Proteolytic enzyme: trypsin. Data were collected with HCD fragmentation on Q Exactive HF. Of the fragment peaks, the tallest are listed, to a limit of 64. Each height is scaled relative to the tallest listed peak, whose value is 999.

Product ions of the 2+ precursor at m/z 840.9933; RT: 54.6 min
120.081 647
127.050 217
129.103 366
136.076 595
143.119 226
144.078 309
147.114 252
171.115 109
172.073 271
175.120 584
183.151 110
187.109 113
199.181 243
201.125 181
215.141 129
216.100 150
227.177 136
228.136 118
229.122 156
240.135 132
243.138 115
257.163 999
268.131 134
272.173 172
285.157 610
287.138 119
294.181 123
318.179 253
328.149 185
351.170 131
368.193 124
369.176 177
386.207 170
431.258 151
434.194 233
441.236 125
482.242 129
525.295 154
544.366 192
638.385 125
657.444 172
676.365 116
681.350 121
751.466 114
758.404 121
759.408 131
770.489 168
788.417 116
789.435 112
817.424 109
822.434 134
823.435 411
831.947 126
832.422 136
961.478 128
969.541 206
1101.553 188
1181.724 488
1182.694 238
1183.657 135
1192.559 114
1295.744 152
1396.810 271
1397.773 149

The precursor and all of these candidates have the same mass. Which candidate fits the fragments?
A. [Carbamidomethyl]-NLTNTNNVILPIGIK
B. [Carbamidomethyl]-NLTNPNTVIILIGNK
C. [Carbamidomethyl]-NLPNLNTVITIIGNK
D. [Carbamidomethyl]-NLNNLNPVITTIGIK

Answer: B
Counting the matched b and y ions gives 7 for A, 9 for B, 6 for C and 4 for D.

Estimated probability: 85%
Assigned peaks: {"129.103": "y1-18", "144.078": "a1", "147.114": "y1", "172.073": "b1", "257.163": "a2", "268.131": "b2-17", "285.157": "b2", "318.179": "y3", "368.193": "b3-18", "369.176": "b3-17", "386.207": "b3", "431.258": "y4", "482.242": "b4-18", "657.444": "y6", "1181.724": "y11", "1295.744": "y12", "1396.810": "y13"}